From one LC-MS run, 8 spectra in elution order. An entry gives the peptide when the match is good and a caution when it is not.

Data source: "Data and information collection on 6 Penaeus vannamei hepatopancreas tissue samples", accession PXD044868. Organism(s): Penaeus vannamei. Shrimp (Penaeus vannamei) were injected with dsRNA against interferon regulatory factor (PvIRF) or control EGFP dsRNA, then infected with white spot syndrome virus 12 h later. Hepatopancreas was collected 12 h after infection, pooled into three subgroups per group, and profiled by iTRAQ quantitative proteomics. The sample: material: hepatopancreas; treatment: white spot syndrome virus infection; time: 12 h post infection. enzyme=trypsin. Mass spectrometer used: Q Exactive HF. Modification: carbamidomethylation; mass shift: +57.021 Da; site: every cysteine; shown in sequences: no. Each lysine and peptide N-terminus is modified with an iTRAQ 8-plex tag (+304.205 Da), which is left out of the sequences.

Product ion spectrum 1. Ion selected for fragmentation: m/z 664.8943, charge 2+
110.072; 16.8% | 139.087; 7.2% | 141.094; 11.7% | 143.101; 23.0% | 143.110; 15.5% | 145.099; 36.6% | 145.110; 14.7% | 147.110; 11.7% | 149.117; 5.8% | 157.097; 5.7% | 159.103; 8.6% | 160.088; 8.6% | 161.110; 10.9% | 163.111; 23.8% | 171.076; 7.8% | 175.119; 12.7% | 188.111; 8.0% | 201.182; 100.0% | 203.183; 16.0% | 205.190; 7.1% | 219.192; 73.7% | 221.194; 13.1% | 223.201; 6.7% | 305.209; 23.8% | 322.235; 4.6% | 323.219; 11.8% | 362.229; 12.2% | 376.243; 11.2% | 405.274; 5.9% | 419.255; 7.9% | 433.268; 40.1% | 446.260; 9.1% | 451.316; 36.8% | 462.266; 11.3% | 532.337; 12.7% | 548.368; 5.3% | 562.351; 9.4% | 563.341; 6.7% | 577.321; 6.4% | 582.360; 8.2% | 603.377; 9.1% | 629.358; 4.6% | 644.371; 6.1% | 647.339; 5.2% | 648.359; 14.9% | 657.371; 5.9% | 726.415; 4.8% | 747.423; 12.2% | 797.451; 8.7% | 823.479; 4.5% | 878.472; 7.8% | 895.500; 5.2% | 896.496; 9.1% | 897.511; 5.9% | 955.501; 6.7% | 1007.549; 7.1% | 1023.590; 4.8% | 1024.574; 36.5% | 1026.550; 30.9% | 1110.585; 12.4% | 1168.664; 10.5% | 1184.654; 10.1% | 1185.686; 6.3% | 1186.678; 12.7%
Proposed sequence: GGSAAVMK
Confidence in the match: favoured, 80%
Not ruled out: nothing close
Annotation:
451.316	y1
582.360	y2
362.229	b1
419.255	b2
577.321	b4
648.359	b5
747.423	b6
878.472	b7
305.209	tag ion

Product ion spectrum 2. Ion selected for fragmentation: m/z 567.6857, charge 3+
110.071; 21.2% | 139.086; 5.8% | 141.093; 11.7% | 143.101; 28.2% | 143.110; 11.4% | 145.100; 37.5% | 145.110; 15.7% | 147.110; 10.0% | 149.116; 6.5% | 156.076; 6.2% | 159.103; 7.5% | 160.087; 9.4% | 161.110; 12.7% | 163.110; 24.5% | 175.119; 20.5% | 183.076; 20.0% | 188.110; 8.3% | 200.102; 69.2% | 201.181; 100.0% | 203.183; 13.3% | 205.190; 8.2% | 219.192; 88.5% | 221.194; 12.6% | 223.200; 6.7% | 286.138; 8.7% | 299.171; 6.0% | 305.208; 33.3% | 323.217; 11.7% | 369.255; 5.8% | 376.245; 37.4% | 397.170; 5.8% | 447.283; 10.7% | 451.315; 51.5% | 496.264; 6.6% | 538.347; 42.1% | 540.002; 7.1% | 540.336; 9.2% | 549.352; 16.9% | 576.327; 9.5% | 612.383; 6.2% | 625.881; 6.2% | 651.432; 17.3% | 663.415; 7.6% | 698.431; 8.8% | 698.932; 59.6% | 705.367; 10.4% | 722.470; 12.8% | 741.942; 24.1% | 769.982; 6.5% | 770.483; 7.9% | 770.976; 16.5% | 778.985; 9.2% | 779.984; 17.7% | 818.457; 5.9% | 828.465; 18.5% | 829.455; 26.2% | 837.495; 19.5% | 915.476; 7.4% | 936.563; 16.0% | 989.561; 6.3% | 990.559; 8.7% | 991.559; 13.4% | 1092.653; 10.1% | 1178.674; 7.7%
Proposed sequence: AAEELKK
Confidence in the match: favoured, 75%
Not ruled out: nothing close
Annotation:
451.315	y1
663.415	y6++
376.245	b1
447.283	b2
576.327	b3
705.367	b4
818.457	b5
625.881	b6++
305.208	tag ion

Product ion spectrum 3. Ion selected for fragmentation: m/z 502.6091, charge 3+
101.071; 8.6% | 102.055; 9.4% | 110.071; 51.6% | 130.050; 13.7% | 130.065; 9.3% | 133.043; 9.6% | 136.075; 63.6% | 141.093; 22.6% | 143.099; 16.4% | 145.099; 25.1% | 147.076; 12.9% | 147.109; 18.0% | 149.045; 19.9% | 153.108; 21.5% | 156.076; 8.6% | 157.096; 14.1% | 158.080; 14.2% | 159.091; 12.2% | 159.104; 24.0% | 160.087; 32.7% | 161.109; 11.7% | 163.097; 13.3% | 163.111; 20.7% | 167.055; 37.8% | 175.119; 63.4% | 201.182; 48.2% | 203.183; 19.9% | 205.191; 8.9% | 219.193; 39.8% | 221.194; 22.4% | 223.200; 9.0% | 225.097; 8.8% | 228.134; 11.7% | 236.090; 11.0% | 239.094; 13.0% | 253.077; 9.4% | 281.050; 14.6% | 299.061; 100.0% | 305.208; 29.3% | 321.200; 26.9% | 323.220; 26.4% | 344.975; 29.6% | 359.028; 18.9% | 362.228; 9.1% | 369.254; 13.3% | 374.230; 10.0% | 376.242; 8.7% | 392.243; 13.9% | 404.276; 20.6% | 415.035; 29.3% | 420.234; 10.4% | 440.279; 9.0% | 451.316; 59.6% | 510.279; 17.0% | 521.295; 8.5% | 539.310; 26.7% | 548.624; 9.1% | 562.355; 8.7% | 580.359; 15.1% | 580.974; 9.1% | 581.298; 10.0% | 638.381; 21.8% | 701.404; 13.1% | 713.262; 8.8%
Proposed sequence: SFVAGCEK
Confidence in the match: favoured, 65%
Not ruled out: nothing close
Annotation:
451.316	y1
580.359	y2
392.243	b1
539.310	b2
638.381	b3
521.295	b2-H2O
102.055	imm(E)
133.043	imm(C(cam))

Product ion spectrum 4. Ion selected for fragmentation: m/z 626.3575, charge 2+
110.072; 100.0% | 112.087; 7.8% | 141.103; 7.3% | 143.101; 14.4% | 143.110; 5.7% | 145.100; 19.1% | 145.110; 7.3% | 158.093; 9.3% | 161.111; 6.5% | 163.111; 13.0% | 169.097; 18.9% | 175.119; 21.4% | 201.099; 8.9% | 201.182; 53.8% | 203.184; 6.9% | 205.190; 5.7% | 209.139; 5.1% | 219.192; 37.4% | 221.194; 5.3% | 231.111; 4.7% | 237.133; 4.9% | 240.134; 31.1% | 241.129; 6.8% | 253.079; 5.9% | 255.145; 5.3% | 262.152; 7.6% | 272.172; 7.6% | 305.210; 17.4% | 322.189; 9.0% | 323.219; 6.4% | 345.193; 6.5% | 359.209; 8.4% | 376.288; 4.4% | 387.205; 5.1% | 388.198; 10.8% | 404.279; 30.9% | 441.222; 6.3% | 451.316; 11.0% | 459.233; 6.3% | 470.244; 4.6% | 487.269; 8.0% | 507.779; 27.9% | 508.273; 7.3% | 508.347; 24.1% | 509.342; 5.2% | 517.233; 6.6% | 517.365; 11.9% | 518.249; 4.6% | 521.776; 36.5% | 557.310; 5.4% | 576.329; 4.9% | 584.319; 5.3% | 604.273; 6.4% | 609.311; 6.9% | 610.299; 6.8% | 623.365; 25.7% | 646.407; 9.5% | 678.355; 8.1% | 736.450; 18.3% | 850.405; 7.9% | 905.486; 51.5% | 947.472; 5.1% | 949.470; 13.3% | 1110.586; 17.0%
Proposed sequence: no confident match

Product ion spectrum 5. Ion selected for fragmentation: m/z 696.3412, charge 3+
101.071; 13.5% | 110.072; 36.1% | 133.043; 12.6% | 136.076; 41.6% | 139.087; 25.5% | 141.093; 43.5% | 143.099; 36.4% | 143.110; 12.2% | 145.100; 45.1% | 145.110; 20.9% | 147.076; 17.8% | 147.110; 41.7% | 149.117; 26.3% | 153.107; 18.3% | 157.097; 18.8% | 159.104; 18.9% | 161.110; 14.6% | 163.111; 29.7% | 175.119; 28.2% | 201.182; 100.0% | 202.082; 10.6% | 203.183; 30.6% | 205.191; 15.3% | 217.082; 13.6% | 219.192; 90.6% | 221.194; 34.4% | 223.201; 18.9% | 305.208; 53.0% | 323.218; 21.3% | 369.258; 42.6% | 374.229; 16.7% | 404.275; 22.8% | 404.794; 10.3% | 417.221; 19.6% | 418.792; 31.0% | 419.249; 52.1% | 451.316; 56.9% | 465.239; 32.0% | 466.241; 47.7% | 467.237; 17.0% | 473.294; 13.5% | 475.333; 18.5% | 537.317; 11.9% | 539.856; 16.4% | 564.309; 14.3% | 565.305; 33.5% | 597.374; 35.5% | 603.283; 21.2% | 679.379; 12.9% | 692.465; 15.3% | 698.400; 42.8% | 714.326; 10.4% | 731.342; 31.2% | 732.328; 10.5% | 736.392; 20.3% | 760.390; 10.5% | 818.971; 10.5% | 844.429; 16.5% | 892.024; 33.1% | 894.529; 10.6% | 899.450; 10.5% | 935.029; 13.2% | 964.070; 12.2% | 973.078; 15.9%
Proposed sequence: NPYGYSEQIQADNQR
Confidence in the match: probable, 95%
Not ruled out: nothing close
Annotation:
175.119	y1
417.221	y3
603.283	y5
731.342	y6
844.429	y7
419.249	b1
679.379	b3
736.392	b4
899.450	b5
714.326	y6-NH3
101.071	imm(Q)
136.076	imm(Y)

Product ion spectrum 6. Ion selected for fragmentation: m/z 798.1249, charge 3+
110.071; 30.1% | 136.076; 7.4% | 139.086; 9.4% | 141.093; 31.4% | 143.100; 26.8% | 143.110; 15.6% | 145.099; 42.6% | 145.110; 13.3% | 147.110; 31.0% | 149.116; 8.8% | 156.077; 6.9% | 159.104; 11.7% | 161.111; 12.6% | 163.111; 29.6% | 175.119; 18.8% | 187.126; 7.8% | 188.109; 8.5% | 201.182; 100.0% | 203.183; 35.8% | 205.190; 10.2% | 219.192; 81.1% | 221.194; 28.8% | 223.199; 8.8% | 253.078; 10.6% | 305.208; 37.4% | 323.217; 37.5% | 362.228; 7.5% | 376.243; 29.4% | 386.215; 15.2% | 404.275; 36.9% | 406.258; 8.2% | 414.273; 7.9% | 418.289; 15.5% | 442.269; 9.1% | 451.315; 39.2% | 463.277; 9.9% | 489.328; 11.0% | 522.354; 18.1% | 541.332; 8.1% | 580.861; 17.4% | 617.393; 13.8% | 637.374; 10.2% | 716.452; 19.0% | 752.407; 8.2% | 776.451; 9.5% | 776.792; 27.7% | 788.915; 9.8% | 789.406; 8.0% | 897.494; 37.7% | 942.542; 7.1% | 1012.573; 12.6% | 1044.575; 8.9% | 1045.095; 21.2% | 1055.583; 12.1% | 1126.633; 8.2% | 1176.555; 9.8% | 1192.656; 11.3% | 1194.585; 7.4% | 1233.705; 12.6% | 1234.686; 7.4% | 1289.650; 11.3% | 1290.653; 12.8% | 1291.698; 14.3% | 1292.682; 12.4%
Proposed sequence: ALQVEM[Oxidation]AKPGYEK
Confidence in the match: favoured, 65%
Not ruled out: nothing close
Annotation:
451.315	y1
897.494	y5
376.243	b1
489.328	b2
617.393	b3
716.452	b4
776.792	prec-CH4SO+++
136.076	imm(Y)
305.208	tag ion

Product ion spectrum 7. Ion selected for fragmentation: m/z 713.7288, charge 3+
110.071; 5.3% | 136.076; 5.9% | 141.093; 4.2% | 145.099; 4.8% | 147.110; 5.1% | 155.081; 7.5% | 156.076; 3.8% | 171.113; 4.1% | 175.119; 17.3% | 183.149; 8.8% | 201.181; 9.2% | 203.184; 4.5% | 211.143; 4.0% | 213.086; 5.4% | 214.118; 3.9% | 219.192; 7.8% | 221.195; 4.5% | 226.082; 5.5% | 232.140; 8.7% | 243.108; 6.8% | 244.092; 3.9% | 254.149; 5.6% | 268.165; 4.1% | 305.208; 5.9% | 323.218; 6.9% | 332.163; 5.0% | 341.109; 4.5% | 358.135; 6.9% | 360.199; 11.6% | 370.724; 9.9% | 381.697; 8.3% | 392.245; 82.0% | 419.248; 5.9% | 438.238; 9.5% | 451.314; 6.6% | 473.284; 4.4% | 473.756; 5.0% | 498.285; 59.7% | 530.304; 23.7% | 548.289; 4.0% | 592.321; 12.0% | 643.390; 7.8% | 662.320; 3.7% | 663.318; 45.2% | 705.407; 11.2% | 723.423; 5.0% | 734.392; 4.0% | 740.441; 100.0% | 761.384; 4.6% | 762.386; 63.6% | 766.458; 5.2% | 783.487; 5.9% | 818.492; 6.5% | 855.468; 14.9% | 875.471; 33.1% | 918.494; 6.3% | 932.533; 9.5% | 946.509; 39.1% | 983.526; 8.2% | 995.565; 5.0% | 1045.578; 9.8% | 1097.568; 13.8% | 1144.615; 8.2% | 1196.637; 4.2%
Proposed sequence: SAELLNPDPDPIRLER
Confidence in the match: probable, 95%
Not ruled out: nothing close
Annotation:
175.119	y1
783.487	y6
995.565	y8
498.285	y8++
392.245	b1
592.321	b3
705.407	b4
818.492	b5
932.533	b6
1144.615	b8
766.458	y6-NH3

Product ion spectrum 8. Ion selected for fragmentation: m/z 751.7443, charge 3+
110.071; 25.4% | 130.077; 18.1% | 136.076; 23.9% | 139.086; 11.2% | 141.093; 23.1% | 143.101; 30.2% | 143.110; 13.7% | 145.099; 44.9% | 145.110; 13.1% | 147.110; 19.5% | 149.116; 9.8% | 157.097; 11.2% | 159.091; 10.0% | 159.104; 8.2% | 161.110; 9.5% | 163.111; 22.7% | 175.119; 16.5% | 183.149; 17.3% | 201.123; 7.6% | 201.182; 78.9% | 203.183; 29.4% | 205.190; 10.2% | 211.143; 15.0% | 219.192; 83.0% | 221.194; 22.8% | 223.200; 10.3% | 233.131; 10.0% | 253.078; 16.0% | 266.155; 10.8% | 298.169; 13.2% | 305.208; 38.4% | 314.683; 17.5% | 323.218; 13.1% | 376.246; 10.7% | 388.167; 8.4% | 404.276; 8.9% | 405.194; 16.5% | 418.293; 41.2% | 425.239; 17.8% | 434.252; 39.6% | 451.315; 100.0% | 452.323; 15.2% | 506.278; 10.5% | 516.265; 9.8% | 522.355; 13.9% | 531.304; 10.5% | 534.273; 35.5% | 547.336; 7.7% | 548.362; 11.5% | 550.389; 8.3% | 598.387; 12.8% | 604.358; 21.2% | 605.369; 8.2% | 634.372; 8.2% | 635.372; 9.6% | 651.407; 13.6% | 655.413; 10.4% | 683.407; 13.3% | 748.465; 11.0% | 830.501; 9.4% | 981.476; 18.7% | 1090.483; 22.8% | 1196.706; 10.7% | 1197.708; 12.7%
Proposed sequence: EPPPPPNYFNITMK
Confidence in the match: uncertain, 40%
Not ruled out: nothing close
Annotation:
451.315	y1
683.407	y3
434.252	b1
531.304	b2
136.076	imm(Y)